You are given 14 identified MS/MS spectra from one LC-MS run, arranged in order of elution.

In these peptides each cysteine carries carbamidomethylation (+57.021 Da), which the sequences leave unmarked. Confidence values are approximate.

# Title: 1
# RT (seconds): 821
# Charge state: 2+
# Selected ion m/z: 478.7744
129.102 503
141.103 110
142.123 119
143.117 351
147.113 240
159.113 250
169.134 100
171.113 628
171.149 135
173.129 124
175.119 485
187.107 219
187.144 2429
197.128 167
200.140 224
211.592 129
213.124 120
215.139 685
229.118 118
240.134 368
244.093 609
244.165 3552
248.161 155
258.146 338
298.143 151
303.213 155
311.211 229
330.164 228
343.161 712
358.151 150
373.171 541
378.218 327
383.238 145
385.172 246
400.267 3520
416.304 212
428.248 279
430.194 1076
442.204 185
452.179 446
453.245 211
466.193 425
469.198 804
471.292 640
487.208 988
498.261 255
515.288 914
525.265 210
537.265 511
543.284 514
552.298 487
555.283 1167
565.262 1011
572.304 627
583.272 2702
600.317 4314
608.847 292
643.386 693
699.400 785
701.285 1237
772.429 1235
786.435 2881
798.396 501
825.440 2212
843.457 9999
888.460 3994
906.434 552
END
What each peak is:
147.113,y_1+
244.165,y_2+
471.292,y_4+
699.400,y_6+
786.435,y_7+
843.457,y_8+
171.113,b_2+
258.146,b_3+
129.102,y_1-H2O+
825.440,y_8-H2O+
240.134,b_3-H2O+
583.272,b_6-NH3+
143.117,a_2+
159.113,internal SV-CO
187.107,internal SV
229.118,internal VE
244.093,internal EN
343.161,internal VEN
373.171,internal GSVE
430.194,internal SVEN
Candidate peptides:
* IGSVENIPK (99%)
Modifications: none

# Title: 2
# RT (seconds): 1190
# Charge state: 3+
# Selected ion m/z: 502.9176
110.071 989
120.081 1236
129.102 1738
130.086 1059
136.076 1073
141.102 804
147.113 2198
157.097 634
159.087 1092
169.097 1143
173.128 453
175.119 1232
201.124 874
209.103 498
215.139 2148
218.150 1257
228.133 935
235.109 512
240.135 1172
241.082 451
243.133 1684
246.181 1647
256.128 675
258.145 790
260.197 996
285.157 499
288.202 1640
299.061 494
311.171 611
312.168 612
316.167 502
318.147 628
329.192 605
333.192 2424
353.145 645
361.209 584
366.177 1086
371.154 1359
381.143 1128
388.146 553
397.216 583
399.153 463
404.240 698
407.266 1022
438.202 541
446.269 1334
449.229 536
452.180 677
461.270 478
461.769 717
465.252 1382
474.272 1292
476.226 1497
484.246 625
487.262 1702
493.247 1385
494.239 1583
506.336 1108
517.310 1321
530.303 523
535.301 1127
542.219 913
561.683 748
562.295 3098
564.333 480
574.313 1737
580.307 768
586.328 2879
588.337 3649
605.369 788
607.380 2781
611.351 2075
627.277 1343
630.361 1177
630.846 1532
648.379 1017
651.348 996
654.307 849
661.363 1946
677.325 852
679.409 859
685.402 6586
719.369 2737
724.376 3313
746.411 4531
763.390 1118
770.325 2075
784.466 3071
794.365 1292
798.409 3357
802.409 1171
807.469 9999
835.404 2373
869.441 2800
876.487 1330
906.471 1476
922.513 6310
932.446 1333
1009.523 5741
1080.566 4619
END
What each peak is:
147.113,y_1+
260.197,y_2+
407.266,y_3+
506.336,y_4+
607.380,y_5+
169.097,b_2+
240.135,b_3+
311.171,b_4+
627.277,b_8+
129.102,y_1-H2O+
130.086,y_1-NH3+
494.239,b_7-H2O+
141.102,a_2+
120.081,imm F
Candidate peptides:
* APAAGGSDDGTTVFIK (90%)
Modifications: none
Further peaks fit a co-eluting peptide: IESPASDPVHLDVK (3+), giving b_2+ 243.133, y_2+ 246.181, y_3+ 361.209, y_5+ 611.351, y_7+ 807.469, y_10+ 1080.566

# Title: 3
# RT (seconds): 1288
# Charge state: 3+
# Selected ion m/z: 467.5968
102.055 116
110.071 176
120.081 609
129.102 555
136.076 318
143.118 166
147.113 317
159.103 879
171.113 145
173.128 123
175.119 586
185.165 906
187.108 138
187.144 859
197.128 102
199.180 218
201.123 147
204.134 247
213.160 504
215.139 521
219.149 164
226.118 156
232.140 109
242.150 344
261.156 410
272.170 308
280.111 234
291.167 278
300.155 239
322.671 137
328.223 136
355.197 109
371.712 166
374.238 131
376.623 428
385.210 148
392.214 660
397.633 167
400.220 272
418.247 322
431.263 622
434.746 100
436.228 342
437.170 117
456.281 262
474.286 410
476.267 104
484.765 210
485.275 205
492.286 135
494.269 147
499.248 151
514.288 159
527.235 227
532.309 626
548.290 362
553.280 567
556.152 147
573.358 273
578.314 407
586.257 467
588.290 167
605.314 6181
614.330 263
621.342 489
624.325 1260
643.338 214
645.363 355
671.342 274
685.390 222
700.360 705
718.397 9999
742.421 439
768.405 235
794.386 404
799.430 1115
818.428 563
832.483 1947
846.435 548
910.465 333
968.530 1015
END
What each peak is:
147.113,y_1+
261.156,y_2+
374.238,y_3+
431.263,y_4+
532.309,y_5+
846.435,y_8+
215.139,b_2+
328.223,b_3+
456.281,b_4+
129.102,y_1-H2O+
643.338,y_6-NH3+
700.360,y_7-NH3+
197.128,b_2-H2O+
187.144,a_2+
102.055,imm E
Candidate peptides:
* TILQVEGQTGLNK (90%)
Modifications: none

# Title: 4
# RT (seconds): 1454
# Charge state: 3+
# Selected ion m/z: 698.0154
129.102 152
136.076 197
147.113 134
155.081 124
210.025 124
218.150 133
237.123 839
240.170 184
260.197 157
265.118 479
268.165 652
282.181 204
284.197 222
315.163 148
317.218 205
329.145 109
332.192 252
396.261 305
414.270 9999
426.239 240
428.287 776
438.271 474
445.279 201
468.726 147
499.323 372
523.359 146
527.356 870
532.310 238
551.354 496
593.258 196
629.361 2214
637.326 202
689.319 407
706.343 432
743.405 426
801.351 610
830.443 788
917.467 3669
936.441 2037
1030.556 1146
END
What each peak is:
147.113,y_1+
332.192,y_3+
445.279,y_4+
532.310,y_5+
629.361,y_6+
743.405,y_7+
830.443,y_8+
917.467,y_9+
1030.556,y_10+
265.118,b_2+
593.258,b_5+
706.343,b_6+
129.102,y_1-H2O+
315.163,y_3-NH3+
689.319,b_6-NH3+
237.123,a_2+
329.145,internal VDN
426.239,internal PSLQ
136.076,imm Y
Candidate peptides:
* TYVDNLNNQISSNPSLQGK (99%)
Modifications: none

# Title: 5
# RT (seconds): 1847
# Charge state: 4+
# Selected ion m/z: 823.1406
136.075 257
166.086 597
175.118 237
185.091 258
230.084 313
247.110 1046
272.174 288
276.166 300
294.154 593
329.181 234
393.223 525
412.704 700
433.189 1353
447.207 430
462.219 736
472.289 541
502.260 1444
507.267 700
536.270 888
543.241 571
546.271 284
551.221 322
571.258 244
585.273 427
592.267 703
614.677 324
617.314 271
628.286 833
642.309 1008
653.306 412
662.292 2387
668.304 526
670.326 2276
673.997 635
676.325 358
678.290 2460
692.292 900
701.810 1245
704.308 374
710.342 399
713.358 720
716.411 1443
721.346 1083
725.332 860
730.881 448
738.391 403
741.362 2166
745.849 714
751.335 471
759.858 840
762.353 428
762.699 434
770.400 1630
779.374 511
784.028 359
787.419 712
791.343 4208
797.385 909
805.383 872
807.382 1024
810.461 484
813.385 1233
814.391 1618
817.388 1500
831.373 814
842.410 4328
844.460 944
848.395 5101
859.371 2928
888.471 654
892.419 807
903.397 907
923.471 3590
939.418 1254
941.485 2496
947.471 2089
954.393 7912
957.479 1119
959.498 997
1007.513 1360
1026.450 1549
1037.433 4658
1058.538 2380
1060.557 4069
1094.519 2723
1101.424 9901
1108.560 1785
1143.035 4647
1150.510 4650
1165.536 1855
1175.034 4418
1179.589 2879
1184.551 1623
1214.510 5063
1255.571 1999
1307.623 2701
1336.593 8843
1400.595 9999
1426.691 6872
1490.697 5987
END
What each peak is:
462.219,y_4+
678.290,y_6+
848.395,y_8+
947.471,y_9+
1165.536,y_11+
1490.697,y_14+
745.849,y_14++
814.391,y_15++
1026.450,y_18++
751.335,y_20+++
1175.034,y_21++
294.154,b_3+
393.223,b_4+
507.267,b_5+
670.326,b_6+
741.362,b_7+
842.410,b_8+
941.485,b_9+
329.181,y_3-H2O+
831.373,y_8-NH3+
1426.691,y_14-CH4SO+
805.383,y_15-H2O++
1143.035,y_21-CH4SO++
653.306,b_6-NH3+
412.704,b_8-H2O++
923.471,b_9-H2O+
136.075,imm Y
Candidate peptides:
* VGHVNYATVPSICYTHPEVAM(ox)VGLSEDEAK (99%)
Modifications: oxidation on M21

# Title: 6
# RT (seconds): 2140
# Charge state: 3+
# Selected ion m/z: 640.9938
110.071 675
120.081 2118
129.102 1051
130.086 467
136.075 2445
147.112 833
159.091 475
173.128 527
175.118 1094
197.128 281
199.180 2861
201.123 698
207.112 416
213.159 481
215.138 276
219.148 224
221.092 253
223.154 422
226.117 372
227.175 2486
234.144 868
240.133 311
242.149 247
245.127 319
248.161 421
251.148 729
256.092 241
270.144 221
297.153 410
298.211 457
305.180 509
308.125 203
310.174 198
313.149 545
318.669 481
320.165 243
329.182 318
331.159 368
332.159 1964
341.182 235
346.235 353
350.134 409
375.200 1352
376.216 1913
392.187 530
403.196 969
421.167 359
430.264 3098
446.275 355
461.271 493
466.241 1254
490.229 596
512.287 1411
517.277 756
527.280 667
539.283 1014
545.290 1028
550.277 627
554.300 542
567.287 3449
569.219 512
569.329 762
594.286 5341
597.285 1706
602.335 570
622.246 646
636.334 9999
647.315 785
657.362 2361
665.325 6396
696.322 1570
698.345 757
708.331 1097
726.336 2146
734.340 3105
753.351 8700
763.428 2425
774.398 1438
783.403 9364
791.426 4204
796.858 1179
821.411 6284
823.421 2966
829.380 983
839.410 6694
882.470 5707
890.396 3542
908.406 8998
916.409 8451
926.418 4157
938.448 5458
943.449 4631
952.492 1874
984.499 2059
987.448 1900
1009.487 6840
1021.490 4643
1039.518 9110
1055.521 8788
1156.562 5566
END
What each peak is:
147.112,y_1+
234.144,y_2+
305.180,y_3+
376.216,y_4+
539.283,y_5+
270.144,y_5++
636.334,y_6+
318.669,y_6++
783.403,y_7+
882.470,y_8+
251.148,b_2+
240.133,b_4++
594.286,b_5+
665.325,b_6+
926.418,b_9+
129.102,y_1-H2O+
130.086,y_1-NH3+
647.315,b_6-H2O+
734.340,b_7-H2O+
908.406,b_9-H2O+
1021.490,b_10-H2O+
223.154,a_2+
332.159,internal PYA
403.196,internal PYAA
490.229,internal PYAAS
110.071,imm H
120.081,imm F
136.075,imm Y
Candidate peptides:
* HILDDASSSIVFPYAASK (99%)
Modifications: none
Further peaks fit a co-eluting peptide: SGVSLIESFDTK (2+), giving y_2+ 248.161, b_4+ 331.159, y_5+ 597.285, y_7+ 839.410, y_8+ 952.492

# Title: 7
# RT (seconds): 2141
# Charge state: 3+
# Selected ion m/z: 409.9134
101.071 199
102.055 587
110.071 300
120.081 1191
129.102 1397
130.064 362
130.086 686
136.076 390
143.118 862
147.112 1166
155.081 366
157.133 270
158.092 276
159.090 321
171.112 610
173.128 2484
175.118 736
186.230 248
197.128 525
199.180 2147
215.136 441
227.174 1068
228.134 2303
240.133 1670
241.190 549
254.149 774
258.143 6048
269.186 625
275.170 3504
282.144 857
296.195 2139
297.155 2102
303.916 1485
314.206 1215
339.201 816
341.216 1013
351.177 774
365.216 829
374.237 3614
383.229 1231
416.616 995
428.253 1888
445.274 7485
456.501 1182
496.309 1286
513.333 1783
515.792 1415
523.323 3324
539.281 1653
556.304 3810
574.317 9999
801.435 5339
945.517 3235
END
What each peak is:
147.112,y_1+
275.170,y_2+
374.237,y_3+
445.274,y_4+
574.317,y_5+
801.435,y_8+
227.174,b_2+
314.206,b_3+
129.102,y_1-H2O+
130.086,y_1-NH3+
258.143,y_2-NH3+
428.253,y_4-NH3+
556.304,y_5-H2O+
296.195,b_3-H2O+
523.323,b_6-H2O+
199.180,a_2+
143.118,internal LG-CO
171.112,internal LG
228.134,internal VQ
341.216,internal LGGL
101.071,imm Q
102.055,imm E
Candidate peptides:
* LLSLGGLEAVQK (99%)
Modifications: none

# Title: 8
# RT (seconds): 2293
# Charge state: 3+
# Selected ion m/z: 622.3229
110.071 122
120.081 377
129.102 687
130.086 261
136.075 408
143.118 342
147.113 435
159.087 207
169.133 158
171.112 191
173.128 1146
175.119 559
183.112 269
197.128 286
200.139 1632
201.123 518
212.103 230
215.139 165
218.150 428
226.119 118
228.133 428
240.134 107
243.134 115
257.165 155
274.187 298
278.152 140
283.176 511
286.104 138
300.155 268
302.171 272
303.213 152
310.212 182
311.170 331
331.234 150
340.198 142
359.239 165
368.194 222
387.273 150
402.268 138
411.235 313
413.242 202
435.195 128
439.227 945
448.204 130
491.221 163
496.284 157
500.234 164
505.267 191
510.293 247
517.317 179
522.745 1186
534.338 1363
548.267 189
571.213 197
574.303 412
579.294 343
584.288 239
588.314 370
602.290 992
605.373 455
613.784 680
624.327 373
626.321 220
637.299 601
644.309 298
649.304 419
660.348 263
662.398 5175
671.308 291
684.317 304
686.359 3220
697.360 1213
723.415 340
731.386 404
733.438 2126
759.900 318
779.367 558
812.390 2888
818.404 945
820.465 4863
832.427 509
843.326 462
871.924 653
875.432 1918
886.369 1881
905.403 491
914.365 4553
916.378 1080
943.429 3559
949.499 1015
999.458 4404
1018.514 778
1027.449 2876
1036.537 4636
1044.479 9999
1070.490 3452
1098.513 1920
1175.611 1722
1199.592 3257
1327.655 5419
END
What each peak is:
175.119,y_1+
274.187,y_2+
387.273,y_3+
534.338,y_4+
605.373,y_5+
662.398,y_6+
733.438,y_7+
820.465,y_8+
949.499,y_9+
1036.537,y_10+
1199.592,y_11+
1327.655,y_13+
228.133,b_2+
439.227,b_5+
257.165,y_2-NH3+
517.317,y_4-NH3+
1018.514,y_10-H2O+
812.390,b_9-NH3+
200.139,a_2+
411.235,a_5+
212.103,internal PGG
311.170,internal PGGV
368.194,internal PGGVG
120.081,imm F
136.075,imm Y
Candidate peptides:
* NIPGGVGAYSESAGAFIVR (99%)
Modifications: none

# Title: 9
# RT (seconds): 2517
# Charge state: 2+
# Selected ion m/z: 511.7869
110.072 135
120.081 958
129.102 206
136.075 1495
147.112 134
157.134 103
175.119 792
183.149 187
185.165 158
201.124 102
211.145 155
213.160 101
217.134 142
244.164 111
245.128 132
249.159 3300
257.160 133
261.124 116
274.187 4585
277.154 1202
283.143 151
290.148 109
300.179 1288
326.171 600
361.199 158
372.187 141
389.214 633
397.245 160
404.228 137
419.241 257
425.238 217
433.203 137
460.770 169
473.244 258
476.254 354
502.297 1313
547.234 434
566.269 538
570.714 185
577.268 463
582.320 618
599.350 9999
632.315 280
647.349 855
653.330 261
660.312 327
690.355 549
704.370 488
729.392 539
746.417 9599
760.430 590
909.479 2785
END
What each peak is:
175.119,y_1+
274.187,y_2+
389.214,y_3+
502.297,y_4+
599.350,y_5+
300.179,y_5++
746.417,y_6+
909.479,y_7+
277.154,b_2+
257.160,y_2-NH3+
372.187,y_3-NH3+
582.320,y_5-NH3+
729.392,y_6-NH3+
249.159,a_2+
183.149,internal PL-CO
211.145,internal PL
217.134,internal FP-CO
245.128,internal FP
326.171,internal PLD
425.238,internal PLDV
120.081,imm F
136.075,imm Y
Candidate peptides:
* LYFPLDVR (99%)
Modifications: none

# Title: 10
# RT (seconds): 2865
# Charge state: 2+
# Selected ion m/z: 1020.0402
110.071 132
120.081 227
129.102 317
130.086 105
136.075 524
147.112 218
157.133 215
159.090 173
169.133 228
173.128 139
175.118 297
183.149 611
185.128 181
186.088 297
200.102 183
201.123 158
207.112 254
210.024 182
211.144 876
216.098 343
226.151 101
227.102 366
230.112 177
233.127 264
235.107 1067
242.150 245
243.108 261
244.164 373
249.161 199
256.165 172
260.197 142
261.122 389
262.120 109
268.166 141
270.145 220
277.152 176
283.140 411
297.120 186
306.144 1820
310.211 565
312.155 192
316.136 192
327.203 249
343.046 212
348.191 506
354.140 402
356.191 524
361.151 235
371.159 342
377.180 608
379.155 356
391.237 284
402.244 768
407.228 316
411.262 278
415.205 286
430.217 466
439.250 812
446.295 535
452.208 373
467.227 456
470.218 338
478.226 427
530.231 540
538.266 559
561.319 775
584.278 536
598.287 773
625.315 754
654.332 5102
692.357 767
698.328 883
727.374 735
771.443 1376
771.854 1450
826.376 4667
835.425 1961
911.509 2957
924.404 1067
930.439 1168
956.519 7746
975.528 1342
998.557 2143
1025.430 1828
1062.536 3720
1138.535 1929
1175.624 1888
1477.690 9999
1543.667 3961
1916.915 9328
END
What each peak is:
147.112,y_1+
260.197,y_2+
446.295,y_4+
561.319,y_5+
975.528,y_9+
1062.536,y_10+
1175.624,y_11+
129.102,y_1-H2O+
130.086,y_1-NH3+
911.509,y_9-CH4SO+
268.166,b_3-H2O+
136.075,imm Y
Candidate peptides:
* VVSQYSSLLSPM(ox)AVDSVLK (90%)
Modifications: oxidation on M12

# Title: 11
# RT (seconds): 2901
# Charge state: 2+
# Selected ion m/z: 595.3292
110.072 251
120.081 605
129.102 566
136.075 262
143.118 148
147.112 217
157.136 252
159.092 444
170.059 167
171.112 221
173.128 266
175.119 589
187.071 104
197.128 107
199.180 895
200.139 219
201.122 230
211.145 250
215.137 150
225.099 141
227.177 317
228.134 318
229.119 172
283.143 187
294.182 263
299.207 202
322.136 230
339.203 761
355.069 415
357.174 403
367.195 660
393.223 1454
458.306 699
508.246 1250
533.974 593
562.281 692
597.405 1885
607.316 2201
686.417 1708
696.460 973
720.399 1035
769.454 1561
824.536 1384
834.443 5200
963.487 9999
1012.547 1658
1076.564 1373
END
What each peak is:
175.119,y_1+
393.223,y_3+
508.246,y_4+
607.316,y_5+
720.399,y_6+
834.443,y_7+
963.487,y_8+
1076.564,y_9+
227.177,b_2+
199.180,a_2+
187.071,internal DA
200.139,internal NL-CO
228.134,internal NL
357.174,internal LEN
120.081,imm F
Candidate peptides:
* LLENLVDAFR (99%)
Modifications: none

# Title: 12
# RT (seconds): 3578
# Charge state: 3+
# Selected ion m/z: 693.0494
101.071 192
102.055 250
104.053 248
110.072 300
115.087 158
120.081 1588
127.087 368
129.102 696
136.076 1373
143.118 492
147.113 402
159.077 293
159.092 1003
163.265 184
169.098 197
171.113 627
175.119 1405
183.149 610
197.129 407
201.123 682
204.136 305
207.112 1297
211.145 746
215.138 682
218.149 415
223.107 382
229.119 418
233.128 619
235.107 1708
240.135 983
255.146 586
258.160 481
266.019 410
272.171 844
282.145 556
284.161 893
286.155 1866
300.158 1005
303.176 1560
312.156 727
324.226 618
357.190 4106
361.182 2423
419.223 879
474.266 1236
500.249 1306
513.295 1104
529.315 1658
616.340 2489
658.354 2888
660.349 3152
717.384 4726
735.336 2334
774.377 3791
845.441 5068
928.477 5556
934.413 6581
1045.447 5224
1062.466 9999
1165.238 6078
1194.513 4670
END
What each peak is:
175.119,y_1+
272.171,y_2+
616.340,y_6+
717.384,y_7+
845.441,y_8+
658.354,y_12++
235.107,b_2+
255.146,y_2-NH3+
300.158,y_6-NH3++
928.477,y_9-CH4SO+
207.112,a_2+
284.161,internal SVP
324.226,internal ILP
101.071,imm Q
104.053,imm M
136.076,imm Y
Candidate peptides:
* AYLTSILPLLM(ox)QTSASVPR (90%)
Modifications: oxidation on M11

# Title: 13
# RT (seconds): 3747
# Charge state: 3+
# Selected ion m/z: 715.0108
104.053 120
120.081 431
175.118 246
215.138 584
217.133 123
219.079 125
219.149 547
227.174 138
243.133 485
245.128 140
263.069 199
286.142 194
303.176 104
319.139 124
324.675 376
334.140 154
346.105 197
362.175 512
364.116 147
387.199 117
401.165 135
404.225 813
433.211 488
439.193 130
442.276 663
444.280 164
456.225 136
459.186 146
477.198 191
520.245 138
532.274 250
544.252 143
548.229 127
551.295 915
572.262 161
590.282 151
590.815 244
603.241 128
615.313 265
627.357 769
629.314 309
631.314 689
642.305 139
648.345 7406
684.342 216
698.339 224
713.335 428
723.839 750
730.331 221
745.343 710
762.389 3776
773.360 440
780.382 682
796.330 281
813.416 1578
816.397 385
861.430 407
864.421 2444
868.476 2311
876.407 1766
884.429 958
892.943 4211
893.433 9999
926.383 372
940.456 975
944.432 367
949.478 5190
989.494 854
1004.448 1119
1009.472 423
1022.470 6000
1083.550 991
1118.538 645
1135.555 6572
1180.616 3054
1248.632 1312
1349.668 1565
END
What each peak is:
175.118,y_1+
303.176,y_2+
404.225,y_3+
551.295,y_4+
648.345,y_5+
324.675,y_5++
762.389,y_6+
893.433,y_7+
1022.470,y_8+
1135.555,y_9+
1248.632,y_10+
1349.668,y_11+
362.175,b_3+
433.211,b_4+
532.274,b_5+
387.199,y_3-NH3+
631.314,y_5-NH3+
876.407,y_7-NH3+
1004.448,y_8-H2O+
1118.538,y_9-NH3+
219.149,a_2+
215.138,internal TL
217.133,internal PF-CO
227.174,internal LL
243.133,internal LE
245.128,internal PF
263.069,internal DM(ox)
286.142,internal DAV
334.140,internal FDA
346.105,internal DM(ox)T-H2O
364.116,internal DM(ox)T
401.165,internal DAVD
477.198,internal DM(ox)TL
104.053,imm M
120.081,imm F
Candidate peptides:
* VFDAVDM(ox)TLLEMNPFTQR (99%)
Modifications: oxidation on M7

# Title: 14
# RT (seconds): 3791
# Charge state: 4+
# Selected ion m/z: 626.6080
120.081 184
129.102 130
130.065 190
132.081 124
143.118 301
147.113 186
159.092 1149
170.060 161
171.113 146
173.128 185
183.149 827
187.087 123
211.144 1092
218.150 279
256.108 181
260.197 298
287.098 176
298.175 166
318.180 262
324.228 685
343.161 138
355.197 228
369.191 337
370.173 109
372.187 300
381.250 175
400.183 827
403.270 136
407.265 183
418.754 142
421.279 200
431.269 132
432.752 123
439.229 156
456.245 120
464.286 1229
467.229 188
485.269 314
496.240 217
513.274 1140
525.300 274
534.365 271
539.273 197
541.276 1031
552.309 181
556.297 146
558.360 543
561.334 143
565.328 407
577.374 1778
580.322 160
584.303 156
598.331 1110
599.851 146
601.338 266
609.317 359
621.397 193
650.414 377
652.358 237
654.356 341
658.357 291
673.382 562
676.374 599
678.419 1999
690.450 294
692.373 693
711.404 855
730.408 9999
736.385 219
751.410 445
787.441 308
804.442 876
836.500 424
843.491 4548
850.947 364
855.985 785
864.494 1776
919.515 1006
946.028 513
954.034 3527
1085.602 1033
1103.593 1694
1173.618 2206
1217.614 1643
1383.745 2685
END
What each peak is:
147.113,y_1+
260.197,y_2+
407.265,y_3+
464.286,y_4+
577.374,y_5+
690.450,y_6+
919.515,y_8+
855.985,y_15++
954.034,y_17++
129.102,y_1-H2O+
256.108,b_2-H2O+
369.191,b_3-H2O+
676.374,b_6-H2O+
1383.745,b_12-NH3+
692.373,b_12-NH3++
298.175,internal SLP
318.180,internal LGF
324.228,internal LPI
343.161,internal LDN
421.279,internal LPIP
456.245,internal LDNI
120.081,imm F
159.092,imm W
Candidate peptides:
* WSLPIPVKDHVQALDNILGFLK (90%)
Modifications: none

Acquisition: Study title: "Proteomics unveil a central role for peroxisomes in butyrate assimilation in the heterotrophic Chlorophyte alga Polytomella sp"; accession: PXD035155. In terms of species, the sample is from Polytomella sp. SAG 198.80. The sample: strain: SAG 198.80; material: cells; medium: HBP medium with butyrate (1 gC/L); time: exponential growth phase. Digestion protease: trypsin. Tandem mass spectra were obtained on Q Exactive HF.